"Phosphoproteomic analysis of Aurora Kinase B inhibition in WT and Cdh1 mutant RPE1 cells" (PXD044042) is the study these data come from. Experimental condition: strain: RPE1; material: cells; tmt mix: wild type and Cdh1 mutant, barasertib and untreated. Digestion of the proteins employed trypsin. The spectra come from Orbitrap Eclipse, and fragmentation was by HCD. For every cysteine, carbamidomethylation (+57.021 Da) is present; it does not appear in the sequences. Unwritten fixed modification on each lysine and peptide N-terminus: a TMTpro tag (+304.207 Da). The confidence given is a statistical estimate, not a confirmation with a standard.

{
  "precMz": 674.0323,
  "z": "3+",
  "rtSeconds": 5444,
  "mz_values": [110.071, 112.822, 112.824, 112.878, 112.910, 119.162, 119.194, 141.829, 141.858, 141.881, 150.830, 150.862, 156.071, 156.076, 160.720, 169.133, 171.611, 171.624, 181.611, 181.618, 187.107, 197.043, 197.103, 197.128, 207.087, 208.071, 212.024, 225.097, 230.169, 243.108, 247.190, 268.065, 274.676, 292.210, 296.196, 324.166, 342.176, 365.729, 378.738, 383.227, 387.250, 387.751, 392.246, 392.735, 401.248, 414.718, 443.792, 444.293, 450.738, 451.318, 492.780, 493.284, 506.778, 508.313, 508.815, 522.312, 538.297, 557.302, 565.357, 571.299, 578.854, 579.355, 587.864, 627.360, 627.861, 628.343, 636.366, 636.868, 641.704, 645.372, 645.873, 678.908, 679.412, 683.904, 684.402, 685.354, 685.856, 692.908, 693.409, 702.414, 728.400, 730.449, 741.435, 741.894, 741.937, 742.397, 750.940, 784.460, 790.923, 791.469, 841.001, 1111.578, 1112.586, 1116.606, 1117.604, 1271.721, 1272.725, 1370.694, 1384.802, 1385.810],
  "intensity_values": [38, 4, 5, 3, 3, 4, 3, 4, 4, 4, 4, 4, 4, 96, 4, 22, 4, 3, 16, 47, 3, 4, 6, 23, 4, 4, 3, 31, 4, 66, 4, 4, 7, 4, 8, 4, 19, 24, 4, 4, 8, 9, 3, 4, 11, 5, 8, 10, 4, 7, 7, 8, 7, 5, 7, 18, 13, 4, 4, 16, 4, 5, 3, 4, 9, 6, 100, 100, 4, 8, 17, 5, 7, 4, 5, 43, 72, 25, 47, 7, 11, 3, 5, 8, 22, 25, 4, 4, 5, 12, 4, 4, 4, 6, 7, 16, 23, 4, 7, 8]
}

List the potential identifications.
SRLS(+79.97)AIEIDIPVVSH, 0.99

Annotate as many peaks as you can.
110.071 (imm H), 156.076 (y1), 169.133 (int. PV-CO), 187.107 (int. VS), 197.128 (int. PV), 225.097 (y2-H2O), 243.108 (y2), 274.676 (b2++), 296.196 (int. PVV), 324.166 (y3-H2O), 342.176 (y3), 365.729 (b4-H3PO4++), 383.227 (int. PVVS), 392.246 (b1), 401.248 (b5-H3PO4++), 414.718 (b4++), 506.778 (b6++), 522.312 (b7-H3PO4++), 538.297 (y5), 571.299 (b7++), 578.854 (b8-H3PO4++), 636.366 (b9-H3PO4++), 636.868 (b9-H3PO4++ iso1), 685.354 (b9++), 692.908 (b10-H3PO4++), 730.449 (b4-H3PO4), 741.435 (b11-H3PO4++), 741.894 (b10++), 1271.721 (b9-H3PO4), 1272.725 (b9-H3PO4 iso1), 1384.802 (b10-H3PO4), 1385.810 (b10-H3PO4 iso1)

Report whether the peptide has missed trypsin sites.
Count: 1. Location: after R2.

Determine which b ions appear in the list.
b1, b2, b4, b6, b7, b9 and b10.

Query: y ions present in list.
y1, y2, y3 and y5.

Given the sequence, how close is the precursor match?
We calculate m/z 674.0315, so the error is +1.2 ppm.